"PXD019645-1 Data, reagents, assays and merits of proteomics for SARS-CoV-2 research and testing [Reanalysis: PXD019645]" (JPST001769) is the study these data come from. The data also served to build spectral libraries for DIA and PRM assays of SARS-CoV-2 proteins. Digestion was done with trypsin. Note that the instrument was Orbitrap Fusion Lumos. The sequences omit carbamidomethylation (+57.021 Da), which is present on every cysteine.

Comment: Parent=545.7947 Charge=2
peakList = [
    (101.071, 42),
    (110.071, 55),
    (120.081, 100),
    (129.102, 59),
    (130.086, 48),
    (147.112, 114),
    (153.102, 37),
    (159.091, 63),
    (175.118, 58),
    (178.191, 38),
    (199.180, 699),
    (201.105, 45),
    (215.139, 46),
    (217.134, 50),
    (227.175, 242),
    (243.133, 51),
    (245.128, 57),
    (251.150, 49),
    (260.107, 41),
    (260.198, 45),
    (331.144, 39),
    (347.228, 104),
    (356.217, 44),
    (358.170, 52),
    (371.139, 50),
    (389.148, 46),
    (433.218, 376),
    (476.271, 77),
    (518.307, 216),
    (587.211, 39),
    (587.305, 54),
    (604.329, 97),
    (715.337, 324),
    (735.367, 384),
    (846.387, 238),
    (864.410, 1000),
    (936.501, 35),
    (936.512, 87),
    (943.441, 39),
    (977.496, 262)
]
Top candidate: LLEMQESIK
Est. probability: 0.99
Mods: none
Chemical formula: C47H83N11O16S
Calculated mass: 1089.5740 Da
Error: +0.8 ppm
Share of listed intensity explained: 64%
Bond coverage: 8 of 8
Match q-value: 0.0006
Measured neutral mass: 1089.575 Da
Stretches of unproven order: none
Annotated peaks: {"864.410": "y7", "199.180": "a2", "735.367": "y6", "977.496": "y8", "227.175": "b2", "147.112": "y1", "347.228": "y3", "604.329": "y5", "476.271": "y4", "129.102": "y1-H2O", "587.305": "y5-NH3", "243.133": "internal LE", "371.139": "internal EMQ-H2O", "130.086": "y1-NH3", "215.139": "internal LE-CO", "389.148": "internal EMQ", "260.198": "y2", "356.217": "b3", "101.071": "immonium Q", "260.107": "internal MQ"}